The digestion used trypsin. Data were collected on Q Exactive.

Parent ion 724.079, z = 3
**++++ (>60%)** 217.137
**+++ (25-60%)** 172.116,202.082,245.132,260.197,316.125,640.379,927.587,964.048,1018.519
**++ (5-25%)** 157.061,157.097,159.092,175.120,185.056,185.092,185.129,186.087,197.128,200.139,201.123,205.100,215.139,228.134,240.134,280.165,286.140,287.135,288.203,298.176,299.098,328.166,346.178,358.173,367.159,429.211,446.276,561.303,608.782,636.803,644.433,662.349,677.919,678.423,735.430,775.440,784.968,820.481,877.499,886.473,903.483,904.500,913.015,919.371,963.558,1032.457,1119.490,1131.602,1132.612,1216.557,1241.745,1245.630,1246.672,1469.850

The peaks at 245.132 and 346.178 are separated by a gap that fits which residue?
Gap 101.046: threonine (T), residue mass 101.048.

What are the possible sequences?
MLTANAVDLGEKPSVLSAILK - secure

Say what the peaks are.
260.197 [y2], 644.433 [y6], 927.587 [y9], 1241.745 [y12], 677.919 [y13^2], 1469.850 [y14], 735.430 [y14^2], 784.968 [y15^2], 820.481 [y16^2], 877.499 [y17^2], 913.015 [y18^2], 963.558 [y19^2], 245.132 [b2], 346.178 [b3], 904.500 [y18-NH3^2], 328.166 [b3-H2O], 217.137 [a2], 286.140 [int. AVD], 287.135 [int. TAN], 358.173 [int. TANA], 678.423 [y13^2 iso1]